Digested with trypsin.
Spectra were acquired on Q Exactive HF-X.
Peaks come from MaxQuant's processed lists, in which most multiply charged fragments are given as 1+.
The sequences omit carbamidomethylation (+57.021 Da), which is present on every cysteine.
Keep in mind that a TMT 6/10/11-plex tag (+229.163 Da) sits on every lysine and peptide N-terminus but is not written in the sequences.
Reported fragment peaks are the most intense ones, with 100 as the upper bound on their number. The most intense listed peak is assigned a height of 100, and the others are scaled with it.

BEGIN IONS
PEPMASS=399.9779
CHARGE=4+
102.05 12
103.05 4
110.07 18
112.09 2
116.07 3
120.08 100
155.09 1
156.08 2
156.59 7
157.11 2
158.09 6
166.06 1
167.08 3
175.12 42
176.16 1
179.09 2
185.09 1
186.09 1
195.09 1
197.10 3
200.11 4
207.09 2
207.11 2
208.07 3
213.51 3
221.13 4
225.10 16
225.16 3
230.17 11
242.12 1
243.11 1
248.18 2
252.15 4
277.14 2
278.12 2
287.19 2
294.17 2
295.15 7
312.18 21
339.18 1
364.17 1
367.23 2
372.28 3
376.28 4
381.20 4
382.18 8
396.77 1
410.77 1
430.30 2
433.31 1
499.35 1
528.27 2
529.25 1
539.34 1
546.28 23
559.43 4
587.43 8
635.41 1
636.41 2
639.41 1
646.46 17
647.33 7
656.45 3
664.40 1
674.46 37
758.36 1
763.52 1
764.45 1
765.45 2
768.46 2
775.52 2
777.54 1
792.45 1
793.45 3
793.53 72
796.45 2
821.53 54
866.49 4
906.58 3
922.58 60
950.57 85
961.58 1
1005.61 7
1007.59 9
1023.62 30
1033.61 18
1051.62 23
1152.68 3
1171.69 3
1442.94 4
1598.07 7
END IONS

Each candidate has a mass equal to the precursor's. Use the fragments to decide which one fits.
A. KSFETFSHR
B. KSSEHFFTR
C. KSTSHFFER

Answer: A
b and y ion matches: 11 for A, 3 for B and 4 for C.

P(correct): 0.99
Matched peaks: 102.05 Imm-E, 110.07 Imm-H, 112.09 Imm-R-NH3, 120.08 Imm-F, 156.59 y2^2+, 157.11 y1-H2O, 158.09 y1-NH3, 175.12 y1, 197.10 internal SH-CO, 200.11 y3^2+, 207.09 internal SH-H2O, 225.10 internal SH, 230.17 cleaved tag, 294.17 y2-H2O, 295.15 y2-NH3, 312.18 y2, 381.20 y3-H2O, 382.18 y3-NH3, 528.27 y4-H2O, 529.25 y4-NH3, 546.28 y4, 559.43 a1, 587.43 b1, 646.46 a2, 647.33 y5, 656.45 b2-H2O, 674.46 b2, 758.36 y6-H2O, 793.53 a3, 821.53 b3, 922.58 a4, 950.57 b4, 1023.62 a5, 1033.61 b5-H2O, 1051.62 b5